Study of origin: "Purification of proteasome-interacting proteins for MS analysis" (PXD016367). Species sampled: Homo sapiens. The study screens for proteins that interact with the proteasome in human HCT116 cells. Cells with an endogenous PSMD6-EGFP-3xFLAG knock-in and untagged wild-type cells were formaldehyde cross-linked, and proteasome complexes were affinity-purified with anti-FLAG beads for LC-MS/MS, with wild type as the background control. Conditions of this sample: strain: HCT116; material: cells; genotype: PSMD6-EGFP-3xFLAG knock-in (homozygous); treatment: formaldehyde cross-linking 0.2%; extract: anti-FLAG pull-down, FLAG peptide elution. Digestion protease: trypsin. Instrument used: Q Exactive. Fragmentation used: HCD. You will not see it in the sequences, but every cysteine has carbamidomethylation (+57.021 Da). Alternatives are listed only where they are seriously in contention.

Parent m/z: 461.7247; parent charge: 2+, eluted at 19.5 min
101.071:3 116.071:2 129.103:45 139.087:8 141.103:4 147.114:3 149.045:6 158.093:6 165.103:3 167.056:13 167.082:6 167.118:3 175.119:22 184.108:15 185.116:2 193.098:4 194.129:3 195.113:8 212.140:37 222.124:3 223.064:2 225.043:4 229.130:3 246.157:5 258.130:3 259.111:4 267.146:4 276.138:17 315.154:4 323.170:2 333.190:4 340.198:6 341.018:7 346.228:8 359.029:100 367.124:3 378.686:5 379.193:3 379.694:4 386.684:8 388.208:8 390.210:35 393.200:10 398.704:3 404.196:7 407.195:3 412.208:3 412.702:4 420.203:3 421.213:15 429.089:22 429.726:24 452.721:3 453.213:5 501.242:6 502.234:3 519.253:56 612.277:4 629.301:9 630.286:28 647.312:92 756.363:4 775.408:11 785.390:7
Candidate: M[Oxidation]KQEGSAR, probability 0.99
Mods: oxidation on M1
Formula: C35H63N13O14S
Monoisotopic mass: 921.4338 Da
Intensity explained: 53%
Bond coverage: 7 of 7
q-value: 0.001
Species: Homo sapiens
Observed mass: 921.435 Da
Residues whose order the peaks leave open: none
Fragment ions:
mz,ion
101.071,imm. Q
158.093,y1-NH3
175.119,y1
212.140,b2-CH4SO
229.130,y2-NH3
246.157,y2
258.130,b2-H2O
259.111,b2-NH3
276.138,b2
315.154,y6-H2O^2+
333.190,y3
340.198,b3-CH4SO
379.694,y7-NH3^2+
388.208,y7^2+
390.210,y4
404.196,b3
429.726,precursor-CH4SO^2+
452.721,precursor-H2O^2+
453.213,precursor-NH3^2+
501.242,y5-H2O
519.253,y5
629.301,y6-H2O
630.286,y6-NH3
647.312,y6
775.408,y7